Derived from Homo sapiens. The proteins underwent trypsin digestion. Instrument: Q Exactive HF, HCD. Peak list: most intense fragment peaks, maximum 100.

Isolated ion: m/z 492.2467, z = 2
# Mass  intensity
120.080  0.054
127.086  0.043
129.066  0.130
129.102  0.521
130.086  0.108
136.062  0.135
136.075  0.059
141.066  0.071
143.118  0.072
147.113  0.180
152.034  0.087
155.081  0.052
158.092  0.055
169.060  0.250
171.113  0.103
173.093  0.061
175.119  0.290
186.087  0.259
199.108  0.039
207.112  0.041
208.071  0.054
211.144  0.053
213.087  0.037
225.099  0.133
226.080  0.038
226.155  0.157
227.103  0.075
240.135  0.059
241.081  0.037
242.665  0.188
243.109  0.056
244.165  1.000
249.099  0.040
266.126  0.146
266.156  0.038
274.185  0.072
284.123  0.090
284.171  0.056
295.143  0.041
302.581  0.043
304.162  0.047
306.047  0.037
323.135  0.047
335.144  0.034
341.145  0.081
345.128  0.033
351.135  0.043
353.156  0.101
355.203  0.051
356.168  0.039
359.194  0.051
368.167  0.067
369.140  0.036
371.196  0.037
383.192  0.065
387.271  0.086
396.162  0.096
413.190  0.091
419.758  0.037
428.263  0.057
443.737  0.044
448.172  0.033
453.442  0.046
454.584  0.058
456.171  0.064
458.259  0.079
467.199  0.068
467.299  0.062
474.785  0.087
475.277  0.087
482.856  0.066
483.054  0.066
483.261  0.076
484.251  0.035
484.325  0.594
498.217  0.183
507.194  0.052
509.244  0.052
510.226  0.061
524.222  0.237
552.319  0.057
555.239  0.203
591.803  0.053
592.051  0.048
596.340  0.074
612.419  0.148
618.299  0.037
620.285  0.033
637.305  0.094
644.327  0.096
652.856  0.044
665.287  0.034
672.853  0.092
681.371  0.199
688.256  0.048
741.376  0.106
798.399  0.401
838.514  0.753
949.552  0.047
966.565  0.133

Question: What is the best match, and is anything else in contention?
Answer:
#1 GQGPGEVDPK (confidence 0.99)

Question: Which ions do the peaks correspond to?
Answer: 244.165 [y2+], 129.102 [y1-H2O+], 798.399 [y8+], 186.087 [b2+], 169.060 [b2-NH3+], 498.217 [int PGEVD], 147.113 [y1+], 226.155 [y2-H2O+], 225.099 [b3-H2O+], 130.086 [y1-NH3+], 741.376 [y7+], 644.327 [y6+], 284.123 [int PGE], 341.145 [int GPGE], 458.259 [y4+], 383.192 [int PGEV], 243.109 [b3+], 158.092 [a2+], 359.194 [y3+], 323.135 [b4-NH3+], 226.080 [b3-NH3+], 371.196 [y7++]

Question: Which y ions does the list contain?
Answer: y1, y2, y3, y4, y6, y7 and y8.

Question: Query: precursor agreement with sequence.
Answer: The theoretical m/z is 492.2433, which gives an error of +7.0 ppm.

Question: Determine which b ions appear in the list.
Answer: b2 and b3.

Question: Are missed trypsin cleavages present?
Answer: No missed cleavages.